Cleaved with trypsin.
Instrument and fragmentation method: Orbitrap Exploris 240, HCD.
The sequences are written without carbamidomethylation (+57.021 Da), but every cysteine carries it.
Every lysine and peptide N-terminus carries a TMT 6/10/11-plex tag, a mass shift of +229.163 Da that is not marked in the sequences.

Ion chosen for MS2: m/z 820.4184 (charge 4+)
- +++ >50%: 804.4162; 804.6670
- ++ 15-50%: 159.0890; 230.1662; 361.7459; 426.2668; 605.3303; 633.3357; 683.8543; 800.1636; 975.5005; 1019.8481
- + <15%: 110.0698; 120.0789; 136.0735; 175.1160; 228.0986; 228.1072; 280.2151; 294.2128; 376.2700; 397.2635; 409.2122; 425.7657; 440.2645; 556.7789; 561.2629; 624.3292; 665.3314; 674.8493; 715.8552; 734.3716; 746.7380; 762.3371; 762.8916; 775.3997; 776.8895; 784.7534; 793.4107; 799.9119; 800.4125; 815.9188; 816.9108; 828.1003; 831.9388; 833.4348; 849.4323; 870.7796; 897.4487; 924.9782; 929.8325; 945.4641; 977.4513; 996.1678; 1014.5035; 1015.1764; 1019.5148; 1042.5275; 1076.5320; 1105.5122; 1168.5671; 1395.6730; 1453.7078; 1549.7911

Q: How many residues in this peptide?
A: Peptide length = 21 residues.

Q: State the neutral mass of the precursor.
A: Using (m/z − 1.00728) × 4, the mass is 3277.644 Da.

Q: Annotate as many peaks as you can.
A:
175.1160	y1 +R
409.2122	y3 +FS
605.3303	y5 +PV
734.3716	y6 +E
977.4513	y8 +NE
1105.5122	y9 +Q
1549.7911	y11 +SK
775.3997	y11^2+
831.9388	y12^2+ +L
924.9782	y13^2+ +W
975.5005	y14^2+ +T
1076.5320	y16^2+ +SD
294.2128	b1^2+ +K
440.2645	b3^2+ +YE
665.3314	b7^2+
715.8552	b8^2+ +T
804.4162	precursor-CH4SO^4+
815.9188	precursor-H2O^4+
120.0789	imm(F)
136.0735	imm(Y)
159.0890	imm(W)
230.1662	intact tag
804.6670	precursor-CH4SO^4+ isotope

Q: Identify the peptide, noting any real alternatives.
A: KYEM(ox)TSDTWLSKQNEEPVFSR (very high, 99%)

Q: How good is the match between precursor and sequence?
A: m/z calculated: 820.4297. Resulting error: -13.8 ppm.